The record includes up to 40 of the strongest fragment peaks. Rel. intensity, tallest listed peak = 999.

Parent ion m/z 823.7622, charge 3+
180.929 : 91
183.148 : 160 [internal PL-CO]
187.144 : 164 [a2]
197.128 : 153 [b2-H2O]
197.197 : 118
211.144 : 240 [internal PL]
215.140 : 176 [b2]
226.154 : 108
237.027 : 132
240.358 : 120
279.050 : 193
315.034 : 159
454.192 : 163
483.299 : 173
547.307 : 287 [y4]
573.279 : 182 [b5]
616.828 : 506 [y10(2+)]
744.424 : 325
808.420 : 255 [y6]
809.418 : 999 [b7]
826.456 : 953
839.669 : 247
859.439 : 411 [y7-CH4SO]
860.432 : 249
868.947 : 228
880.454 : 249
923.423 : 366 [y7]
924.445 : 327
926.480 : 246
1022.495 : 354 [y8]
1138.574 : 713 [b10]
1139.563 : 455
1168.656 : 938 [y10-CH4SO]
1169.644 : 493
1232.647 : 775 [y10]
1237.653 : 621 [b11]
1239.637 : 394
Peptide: ITTEQHVLTDVPLVDNFPM[Oxidation]RK (probable)
PTMs: oxidation on M19
Calculated mass: 2468.2733 Da
Error: -3.5 ppm
Explained intensity: 57%
Backbone bonds with an ion: 9 of 20
From protein: TATA-binding protein-associated factor (TAF14, A0A1D8PH31)
Position in protein: 10-30
Stretches of unproven order: I1-T2, T3-Q5, H6-V7, L8-D10, P12-L13, N16-F17, P18-K21

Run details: Biological source: Candida albicans. Glass-bead lysis, then 12% SDS-PAGE with 8 gel fractions per lane and in-gel tryptic digestion. C18 nanoLC with a 92 min gradient on a Q Exactive, DDA top-10 HCD. Reinjections used exclusion lists of the most abundant peptides. Enzymatic digestion was performed using trypsin. Instrument used: Q Exactive.